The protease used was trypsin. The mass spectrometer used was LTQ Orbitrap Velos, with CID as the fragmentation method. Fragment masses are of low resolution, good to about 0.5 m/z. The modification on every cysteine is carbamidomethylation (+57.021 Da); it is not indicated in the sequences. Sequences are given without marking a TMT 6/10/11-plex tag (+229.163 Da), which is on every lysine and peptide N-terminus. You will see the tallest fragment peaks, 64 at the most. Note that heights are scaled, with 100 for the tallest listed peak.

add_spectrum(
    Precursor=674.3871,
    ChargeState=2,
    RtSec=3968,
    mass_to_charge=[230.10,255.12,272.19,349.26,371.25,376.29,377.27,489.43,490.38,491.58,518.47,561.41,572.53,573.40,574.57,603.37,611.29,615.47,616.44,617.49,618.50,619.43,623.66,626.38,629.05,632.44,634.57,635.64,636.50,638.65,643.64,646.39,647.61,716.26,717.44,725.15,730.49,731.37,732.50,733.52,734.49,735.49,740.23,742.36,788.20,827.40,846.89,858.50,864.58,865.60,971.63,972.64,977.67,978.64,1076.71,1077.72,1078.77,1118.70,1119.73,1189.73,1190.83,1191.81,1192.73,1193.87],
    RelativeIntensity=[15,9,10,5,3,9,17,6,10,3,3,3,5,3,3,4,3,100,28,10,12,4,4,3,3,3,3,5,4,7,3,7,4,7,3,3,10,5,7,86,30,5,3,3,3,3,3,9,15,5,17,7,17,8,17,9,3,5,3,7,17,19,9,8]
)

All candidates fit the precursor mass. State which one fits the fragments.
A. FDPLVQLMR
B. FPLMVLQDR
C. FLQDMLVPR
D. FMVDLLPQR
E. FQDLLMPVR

The answer is C, FLQDMLVPR. In terms of matched b and y ions, the counts are 3 for A, 2 for B, 13 for C, 4 for D and 7 for E.

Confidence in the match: 99%
Identified fragments: y2 272.19, a1 349.26, y3 371.25, b1 377.27, b2 490.38, y5 615.47, y5 M+1 616.44, b3 618.50, b3 M+1 619.43, y6 730.49, y6 M+1 731.37, b4 733.52, b4 M+1 734.49, y7 858.50, b5 864.58, b5 M+1 865.60, y8 971.63, y8 M+1 972.64, b6 977.67, b6 M+1 978.64, b7 1076.71, b7 M+1 1077.72